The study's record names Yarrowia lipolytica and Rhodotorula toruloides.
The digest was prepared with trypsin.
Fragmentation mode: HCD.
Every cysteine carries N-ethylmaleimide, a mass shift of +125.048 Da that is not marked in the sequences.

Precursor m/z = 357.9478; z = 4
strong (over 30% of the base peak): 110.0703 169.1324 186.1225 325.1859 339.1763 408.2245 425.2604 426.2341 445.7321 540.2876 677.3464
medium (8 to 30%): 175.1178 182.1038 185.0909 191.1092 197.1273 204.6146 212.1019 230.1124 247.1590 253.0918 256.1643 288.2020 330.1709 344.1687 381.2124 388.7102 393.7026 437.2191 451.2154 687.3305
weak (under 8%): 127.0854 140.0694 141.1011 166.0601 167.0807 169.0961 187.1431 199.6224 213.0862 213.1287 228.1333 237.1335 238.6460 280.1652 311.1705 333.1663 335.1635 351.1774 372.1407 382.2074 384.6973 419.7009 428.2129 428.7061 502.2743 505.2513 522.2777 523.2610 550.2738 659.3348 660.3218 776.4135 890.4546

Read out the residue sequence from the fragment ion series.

For the precursor at m/z 357.9478 in charge state 4+, the neutral mass is 1427.762 Da.

The y ions, taken from the C-terminus, build up from water plus a proton (19.018):
y1 175.1178: +156.1000 = R
y2 288.2020: +113.0842 = L/I
y3 425.2604: +137.0584 = H
y4 540.2876: +115.0272 = D
y5 677.3464: +137.0588 = H
y6 776.4135: +99.0671 = V
y7 890.4546: +114.0411 = N
Subtracting the last y ion from MH+: 538.31 = an unread stretch

b series, N-terminal end first, starting from the mass of a proton (1.007):
b2 197.1273: +196.1200 = a gap that could be P + V
b3 325.1859: +128.0586 = Q
b4 426.2341: +101.0482 = T

Across the two ladders, b 426.2341 to the complement of y 890.4546: 113.09 = L/I

Partial sequence: <196.1200>QTLNVHDHLR. Leu and Ile weigh the same, so both are written L.

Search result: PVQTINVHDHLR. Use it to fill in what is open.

196.1200 Da is PV, whose residues add up to 196.121.
Total: 1427.763 Da calculated, 1427.762 Da from the precursor.

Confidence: secure, 99%
Fragment matches: y5^2+ 339.1763 | y5 677.3464 | y4 540.2876 | y3 425.2604 | a2 169.1324 | immonium H 110.0703 | b3 325.1859 | b4 426.2341 | y7^2+ 445.7321 | b4-18 408.2245 | y1 175.1178 | b2 197.1273 | internal HD 253.0918 | y6^2+ 388.7102 | y7-17^2+ 437.2191 | y5-18^2+ 330.1709 | internal QT-18 212.1019 | y2 288.2020 | internal QT 230.1124 | y4-18 522.2777 | internal VH 237.1335 | internal VQ 228.1333 | y5-18 659.3348 | y8^2+ 502.2743 | y7 890.4546 | y4-17 523.2610 | y5-17 660.3218 | y6 776.4135 | internal NVH 351.1774